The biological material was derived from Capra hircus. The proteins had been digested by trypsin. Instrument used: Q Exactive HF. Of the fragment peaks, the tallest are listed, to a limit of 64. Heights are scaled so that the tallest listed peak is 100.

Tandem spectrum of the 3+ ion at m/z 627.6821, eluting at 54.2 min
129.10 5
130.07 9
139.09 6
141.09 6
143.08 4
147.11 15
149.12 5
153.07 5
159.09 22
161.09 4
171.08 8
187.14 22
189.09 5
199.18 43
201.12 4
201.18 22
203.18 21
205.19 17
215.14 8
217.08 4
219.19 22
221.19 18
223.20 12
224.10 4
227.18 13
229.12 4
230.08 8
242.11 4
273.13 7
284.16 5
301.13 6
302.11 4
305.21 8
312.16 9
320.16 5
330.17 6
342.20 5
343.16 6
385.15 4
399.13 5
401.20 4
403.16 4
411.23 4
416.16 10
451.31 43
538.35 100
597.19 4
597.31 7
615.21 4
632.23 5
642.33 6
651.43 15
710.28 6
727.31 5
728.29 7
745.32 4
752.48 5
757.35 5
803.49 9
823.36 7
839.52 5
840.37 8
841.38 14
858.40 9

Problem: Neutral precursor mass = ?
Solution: Evaluating 3 × (m/z − 1.00728) gives 1880.024 Da.

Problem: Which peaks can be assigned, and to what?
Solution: W immonium = 159.09, internal-ST-CO = 161.09, internal-ST-H2O = 171.08, internal-ST = 189.09, a2 = 199.18, internal-LS = 201.12, internal-DT = 217.08, b2 = 227.18, internal-LD = 229.12, internal-DN = 230.08, internal-NW-CO = 273.13, internal-NW = 301.13, internal-WD = 302.11, internal-DTL-H2O = 312.16, internal-DTL = 330.17, b3 = 342.20, internal-LDN = 343.16, internal-WDT-H2O = 385.15, internal-DTLA = 401.20, internal-WDT = 403.16, internal-DNW = 416.16, y1 = 451.31, y2 = 538.35, b5 = 642.33, y3 = 651.43, y4 = 752.48, b6 = 757.35, y5 = 839.52, b7-NH3 = 841.38, b7 = 858.40

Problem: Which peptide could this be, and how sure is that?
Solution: LLDNWDTLASTLSK[iTRAQ8plex] 99%